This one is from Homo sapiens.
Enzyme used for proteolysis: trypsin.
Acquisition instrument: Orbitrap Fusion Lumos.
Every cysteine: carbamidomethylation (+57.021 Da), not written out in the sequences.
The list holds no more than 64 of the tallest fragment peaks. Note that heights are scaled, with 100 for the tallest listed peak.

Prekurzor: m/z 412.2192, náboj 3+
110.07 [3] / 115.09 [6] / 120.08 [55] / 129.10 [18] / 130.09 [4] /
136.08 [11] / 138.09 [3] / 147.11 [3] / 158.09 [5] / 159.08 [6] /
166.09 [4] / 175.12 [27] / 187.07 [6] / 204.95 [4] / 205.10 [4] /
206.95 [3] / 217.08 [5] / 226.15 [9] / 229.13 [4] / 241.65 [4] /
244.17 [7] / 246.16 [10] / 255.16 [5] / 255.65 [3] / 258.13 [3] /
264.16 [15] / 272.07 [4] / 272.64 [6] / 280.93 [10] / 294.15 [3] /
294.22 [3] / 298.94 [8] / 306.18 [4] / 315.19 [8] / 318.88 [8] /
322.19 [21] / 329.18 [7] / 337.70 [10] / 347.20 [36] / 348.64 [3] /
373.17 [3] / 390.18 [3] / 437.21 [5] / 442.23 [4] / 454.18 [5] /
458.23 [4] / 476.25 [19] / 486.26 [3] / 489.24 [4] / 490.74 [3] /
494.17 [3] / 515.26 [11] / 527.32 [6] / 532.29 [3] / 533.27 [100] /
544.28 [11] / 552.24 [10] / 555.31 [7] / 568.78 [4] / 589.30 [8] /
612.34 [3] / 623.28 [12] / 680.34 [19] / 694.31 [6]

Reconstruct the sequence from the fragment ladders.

The neutral mass calculated from the precursor m/z 412.2192 and charge 3+ is 1233.636 Da.

From the C-terminus, the y series, with water plus one proton (19.018) as its origin:
y1 175.12: +156.10 = R
y2 246.16: +71.04 = A
y3 347.20: +101.04 = T
y4 476.25: +129.05 = E
y5 533.27: +57.02 = G
y6 680.34: +147.07 = F
Taking the last y ion from MH+ leaves 554.30 = residues not identified by this step

b series, N-terminal residue first, counted from a proton (1.007):
b2 226.15: +225.14 = a gap that may be K + P (this step gives no order)
b4 442.23: +216.08 = a gap that may be D + T, or E + S (this step gives no order)
b5 555.31: +113.08 = L/I

Putting the steps together: {225.14}{216.08}LFGETAR. This is not a full sequence. Any L could be I.

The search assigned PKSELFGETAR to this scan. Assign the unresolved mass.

PK weighs 225.148, for the gap of 225.14.
SE weighs 216.075, for the gap of 216.08.
Peptide mass: 1233.635 Da (calculated).

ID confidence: almost certain, 98%
Annotation: y1 175.12, y2 246.16, y3 347.20, y4 476.25, y5 533.27, y6 680.34, b2 226.15, b4 442.23, b5 555.31, y1-NH3 158.09, y2-NH3 229.13, y4-H2O 458.23, y5-H2O 515.26, y5-H2O++ 258.13, a5 527.32, internal GE-CO 159.08, internal GE 187.07, internal FG 205.10, internal SE 217.08, Imm-F 120.08